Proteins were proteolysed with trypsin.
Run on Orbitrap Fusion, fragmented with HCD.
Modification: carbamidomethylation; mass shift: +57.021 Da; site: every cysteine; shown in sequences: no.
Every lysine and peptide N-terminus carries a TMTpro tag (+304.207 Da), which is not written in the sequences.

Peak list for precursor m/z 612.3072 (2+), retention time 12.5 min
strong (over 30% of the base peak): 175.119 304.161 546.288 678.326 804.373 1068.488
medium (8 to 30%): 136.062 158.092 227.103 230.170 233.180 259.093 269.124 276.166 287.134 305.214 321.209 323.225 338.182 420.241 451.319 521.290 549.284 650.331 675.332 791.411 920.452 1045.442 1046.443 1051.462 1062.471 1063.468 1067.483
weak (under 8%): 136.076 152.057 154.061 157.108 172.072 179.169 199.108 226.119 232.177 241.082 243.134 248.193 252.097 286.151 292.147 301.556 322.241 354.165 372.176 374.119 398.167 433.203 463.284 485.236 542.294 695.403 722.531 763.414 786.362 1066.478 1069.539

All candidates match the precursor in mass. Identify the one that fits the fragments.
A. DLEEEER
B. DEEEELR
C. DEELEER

Answer: C
b and y ions matched in the spectrum: 7 for A, 7 for B and 11 for C.

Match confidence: high, 99%
Matched peaks: 175.12 (y1); 304.16 (y2); 433.20 (y3); 546.29 (y4); 675.33 (y5); 804.37 (y6); 420.24 (b1); 549.28 (b2); 678.33 (b3); 791.41 (b4); 920.45 (b5); 157.11 (y1-H2O); 158.09 (y1-NH3); 286.15 (y2-H2O); 287.13 (y2-NH3); 786.36 (y6-H2O); 521.29 (a2); 650.33 (a3); 763.41 (a4); 241.08 (EE-H2O internal); 243.13 (EL internal); 259.09 (EE internal); 354.17 (EEL-H2O internal); 372.18 (EEL internal); 305.21 (intact tag)